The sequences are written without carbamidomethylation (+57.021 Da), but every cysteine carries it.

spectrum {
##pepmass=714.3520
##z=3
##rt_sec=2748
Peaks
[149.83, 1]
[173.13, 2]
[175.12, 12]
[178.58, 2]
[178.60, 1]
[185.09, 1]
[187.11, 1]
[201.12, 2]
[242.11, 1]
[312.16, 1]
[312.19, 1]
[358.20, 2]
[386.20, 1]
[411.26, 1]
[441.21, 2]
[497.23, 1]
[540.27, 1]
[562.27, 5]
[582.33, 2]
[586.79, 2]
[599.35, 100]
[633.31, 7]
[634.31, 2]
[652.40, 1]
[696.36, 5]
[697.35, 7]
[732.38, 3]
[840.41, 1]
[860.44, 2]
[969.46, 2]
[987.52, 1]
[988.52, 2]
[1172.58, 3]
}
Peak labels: 175.12 y1, 562.27 y5, 633.31 y6, 732.38 y7, 860.44 y8, 1172.58 y12, 586.79 y12 2+, 201.12 b2, 386.20 b5, 969.46 b12, 173.13 a2, 242.11 int GSP, 441.21 int PGSAQ, 497.23 int PGAAEA
Best candidate: SLAGGSPGAAEAPGSAQVAGLCGR, fairly confident, 90%
PTMs: only the fixed ones | Elemental formula: C87H145N29O32S | Theoretical neutral mass: 2140.0331 Da | Precursor mass error: +0.5 ppm | Peptide ends: one end was not made by the enzyme | Residues whose order the peaks leave open: S1-L2, A3-G5, S6-A12, P13-A16, G20-G23

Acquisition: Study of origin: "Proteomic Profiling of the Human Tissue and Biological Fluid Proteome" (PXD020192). The sample was prepared from Homo sapiens. Recorded for this sample: material: frontal cortex; clinical group: normal. Proteins were cut into peptides with trypsin. MS2 spectra: HCD, acquired on Q Exactive HF.